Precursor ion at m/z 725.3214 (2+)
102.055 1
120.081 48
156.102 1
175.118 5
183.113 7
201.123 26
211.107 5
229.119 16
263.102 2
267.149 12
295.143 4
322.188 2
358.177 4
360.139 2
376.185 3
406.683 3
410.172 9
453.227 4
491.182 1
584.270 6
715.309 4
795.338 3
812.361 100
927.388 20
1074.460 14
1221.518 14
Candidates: {"EVFFDPMMMFR": "99%"}
Mods: none
Chemical formula: C67H96N14O16S3
Theoretical neutral mass: 1448.6291 Da
Error: -0.6 ppm
Explained intensity: 97%
Cleavages seen: 9 of 10
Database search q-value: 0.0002
Protein: Pathogen-related protein (SMACR_04517, A0A8S8ZL41)
Taxon: Sordaria macrospora
Measured neutral mass: 1448.628 Da
Ions assigned:
102.055: a1
120.081: Imm-F
175.118: y1
201.123: a2
211.107: b2-H2O
229.119: b2
263.102: internal FD
267.149: internal FF-CO
295.143: internal FF
322.188: y2
358.177: b3-H2O
360.139: internal PMM
376.185: b3
406.683: y6^2
410.172: internal FFD
453.227: y3
491.182: internal PMMM
584.270: y4
715.309: y5
795.338: y6-NH3
812.361: y6
927.388: y7
1074.460: y8
1221.518: y9

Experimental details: Source species: Sordaria macrospora. The protease used was trypsin.